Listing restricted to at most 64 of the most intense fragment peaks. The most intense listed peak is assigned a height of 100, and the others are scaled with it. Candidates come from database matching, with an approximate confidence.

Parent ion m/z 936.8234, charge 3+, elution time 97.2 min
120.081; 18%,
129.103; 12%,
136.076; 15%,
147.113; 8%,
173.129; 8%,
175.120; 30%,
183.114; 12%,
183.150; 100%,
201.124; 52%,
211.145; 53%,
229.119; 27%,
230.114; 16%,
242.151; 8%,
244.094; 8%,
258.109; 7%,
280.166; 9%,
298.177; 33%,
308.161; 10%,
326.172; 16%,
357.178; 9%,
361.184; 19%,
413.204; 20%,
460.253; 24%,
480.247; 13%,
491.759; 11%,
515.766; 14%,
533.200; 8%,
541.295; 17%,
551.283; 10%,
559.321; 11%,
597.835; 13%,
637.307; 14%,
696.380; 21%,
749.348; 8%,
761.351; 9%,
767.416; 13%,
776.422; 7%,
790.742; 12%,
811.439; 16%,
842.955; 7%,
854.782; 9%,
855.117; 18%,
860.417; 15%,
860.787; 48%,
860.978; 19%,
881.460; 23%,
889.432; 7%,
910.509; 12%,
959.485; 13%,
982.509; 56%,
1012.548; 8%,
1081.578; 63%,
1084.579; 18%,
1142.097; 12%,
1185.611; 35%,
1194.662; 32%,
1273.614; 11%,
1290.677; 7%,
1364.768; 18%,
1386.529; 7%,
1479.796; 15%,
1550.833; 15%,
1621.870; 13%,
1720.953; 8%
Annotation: 175.120 is y1 +R, 361.184 is y3 +AD, 460.253 is y4 +V, 559.321 is y5 +V, 280.166 is y5^2, 696.380 is y6 +H, 767.416 is y7 +A, 881.460 is y8 +N, 982.509 is y9 +T, 491.759 is y9^2, 1081.578 is y10 +V, 541.295 is y10^2, 1194.662 is y11 +I, 597.835 is y11^2, 1364.768 is y13 +GL, 1479.796 is y14 +D, 1550.833 is y15 +A, 1621.870 is y16 +A, 811.439 is y16^2, 1720.953 is y17 +V, 860.978 is y17^2, 910.509 is y18^2 +V, 1012.548 is y20^2 +GF, 1084.579 is y22^2 +GS, 1142.097 is y23^2 +N(deam), 1185.611 is y24^2 +S, 1290.677 is y26^2 +PI, 860.787 is y26^3, 229.119 is b2 +EV, 326.172 is b3 +P, 308.161 is b3-H2O, 201.124 is a2, 298.177 is a3, 183.150 is internal PI-CO, 211.145 is internal PI, 242.151 is internal VAA, 244.094 is internal ADG, 258.109 is internal AAD, 357.178 is internal VAAD, 413.204 is internal PISN(deam), 120.081 is imm F
Leading candidate: EVPISN(deam)GSGFVVAADGLIVTNAHVVADR - high
Chemical formula: C123H198N34O41; Backbone bonds with an ion: 22 of 27; Source protein: Serine protease HTRA2, mitochondrial (HTRA2, O43464); Precursor neutral mass: 2807.448 Da; Order not fixed by the main ion series: E1-V2, G7-S8, G9-F10, G16-L17, A26-D27

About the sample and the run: Source organism: Homo sapiens. Experimental condition: material: bladder tissue; method: LC-MS/MS, Q Exactive HF. Cleaved with trypsin. The experiment used HCD for fragmentation.